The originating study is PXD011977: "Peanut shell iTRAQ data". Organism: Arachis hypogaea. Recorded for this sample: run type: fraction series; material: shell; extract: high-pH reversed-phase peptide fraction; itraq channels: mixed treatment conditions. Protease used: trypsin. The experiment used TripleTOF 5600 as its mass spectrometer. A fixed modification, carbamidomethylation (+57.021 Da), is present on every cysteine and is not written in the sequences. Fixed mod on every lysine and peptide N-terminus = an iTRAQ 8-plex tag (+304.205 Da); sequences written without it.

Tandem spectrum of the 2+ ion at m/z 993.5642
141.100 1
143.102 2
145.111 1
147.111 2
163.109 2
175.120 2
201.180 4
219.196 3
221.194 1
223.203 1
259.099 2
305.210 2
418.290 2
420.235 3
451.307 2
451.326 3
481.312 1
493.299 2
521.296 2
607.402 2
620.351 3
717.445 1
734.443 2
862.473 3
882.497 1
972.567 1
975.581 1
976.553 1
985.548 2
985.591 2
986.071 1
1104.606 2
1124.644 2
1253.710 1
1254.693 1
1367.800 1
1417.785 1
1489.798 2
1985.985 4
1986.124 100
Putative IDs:
- DTVLELEFQGVK (0.90)
PTMs: only the fixed ones
Formula: C76[13C]14H148N20[15N]2O27
Precursor mass error: -7.9 ppm
Intensity explained: 74%
Bond coverage: 9 of 11
Order taken from the database: F8-Q9, G10-V11
Matched peaks:
451.326,y1
607.402,y3
1124.644,y7
1253.710,y8
420.235,b1
521.296,b2
620.351,b3
862.473,b5
975.581,b6
1104.606,b7
717.445,y4-H2O
493.299,a2
1986.124,precursor
305.210,whole tag
1254.693,y8 isotope